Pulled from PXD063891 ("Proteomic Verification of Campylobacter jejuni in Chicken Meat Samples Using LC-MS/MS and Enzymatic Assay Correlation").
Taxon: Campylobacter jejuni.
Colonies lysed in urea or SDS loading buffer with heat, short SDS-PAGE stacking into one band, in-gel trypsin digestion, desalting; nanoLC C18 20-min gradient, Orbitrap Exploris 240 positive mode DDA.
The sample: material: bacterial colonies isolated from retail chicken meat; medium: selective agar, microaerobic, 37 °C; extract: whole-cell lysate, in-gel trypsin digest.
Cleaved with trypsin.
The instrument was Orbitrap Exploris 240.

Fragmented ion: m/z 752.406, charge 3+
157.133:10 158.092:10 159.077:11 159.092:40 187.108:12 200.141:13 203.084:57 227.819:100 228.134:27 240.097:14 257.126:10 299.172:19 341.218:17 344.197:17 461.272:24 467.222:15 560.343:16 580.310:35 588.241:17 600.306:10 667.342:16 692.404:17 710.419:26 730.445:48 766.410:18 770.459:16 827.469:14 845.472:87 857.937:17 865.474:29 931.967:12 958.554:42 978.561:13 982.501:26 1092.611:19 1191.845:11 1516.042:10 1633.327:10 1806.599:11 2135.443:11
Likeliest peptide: QQLNLIWTDNAIDGLVGTGVK
Match probability: 0.90
Chemical formula: C100H163N27O32 | Calculated monoisotopic mass: 2254.1957 Da | Backbone bonds with an ion: 7 of 20 | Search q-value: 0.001 | Measured neutral mass: 2254.196 Da | Stretches of unproven order: L3-I6, W7-A11, G14-L15, G17-K21
Fragment assignments: {"159.077": "internal GT", "159.092": "imm W", "200.141": "internal LN-CO", "228.134": "internal LN", "240.097": "b2-NH3", "257.126": "b2", "299.172": "internal NAI", "341.218": "internal LNL", "461.272": "y5", "467.222": "b4-NH3", "560.343": "y6", "580.310": "b5-NH3", "692.404": "b6-H2O", "710.419": "b6", "730.445": "y8", "827.469": "y9-H2O", "845.472": "y9", "958.554": "y10"}